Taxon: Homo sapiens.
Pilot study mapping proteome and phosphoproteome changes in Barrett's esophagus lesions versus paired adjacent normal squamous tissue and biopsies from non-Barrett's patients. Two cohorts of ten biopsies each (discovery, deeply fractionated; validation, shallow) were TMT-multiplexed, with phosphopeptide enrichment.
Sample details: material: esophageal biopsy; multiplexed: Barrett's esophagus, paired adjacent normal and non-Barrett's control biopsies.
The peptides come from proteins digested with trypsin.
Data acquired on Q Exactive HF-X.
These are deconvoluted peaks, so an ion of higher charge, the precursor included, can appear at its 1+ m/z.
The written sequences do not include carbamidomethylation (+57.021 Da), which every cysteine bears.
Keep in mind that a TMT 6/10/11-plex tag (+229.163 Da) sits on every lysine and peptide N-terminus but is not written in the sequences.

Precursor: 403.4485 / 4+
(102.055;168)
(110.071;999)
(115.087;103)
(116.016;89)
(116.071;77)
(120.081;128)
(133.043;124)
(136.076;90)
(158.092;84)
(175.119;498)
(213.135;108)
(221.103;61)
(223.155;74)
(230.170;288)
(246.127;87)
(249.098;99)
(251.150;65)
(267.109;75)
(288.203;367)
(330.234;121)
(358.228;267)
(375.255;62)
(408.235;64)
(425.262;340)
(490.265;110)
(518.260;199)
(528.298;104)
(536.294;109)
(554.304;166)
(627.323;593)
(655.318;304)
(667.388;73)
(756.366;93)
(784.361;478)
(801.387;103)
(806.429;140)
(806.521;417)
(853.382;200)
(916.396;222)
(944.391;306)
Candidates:
* QCHECIEHIR - 99%
Chemical formula: C63[13C]4H108N21[15N]O20S2 | Backbone bonds with an ion: 9 of 9 | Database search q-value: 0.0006 | Protein's organism: Homo sapiens | Neutral mass: 1609.765 Da | Order taken from the database: none
Peak labels:
y1	175.12
y2	288.20
y3	425.26
y3²⁺	213.14
y4	554.30
y5	667.39
b1	358.23
b2	518.26
b3	655.32
b4	784.36
b5	944.39
y1-NH3	158.09
y3-NH3	408.24
y4-H2O	536.29
a1	330.23
a2	490.27
a3	627.32
a4	756.37
a5	916.40
HI-CO internal	223.16
HE-H2O internal	249.10
HI internal	251.15
HE internal	267.11
Imm-E	102.06
Imm-H	110.07
Imm-C(cam)	133.04
intact tag	230.17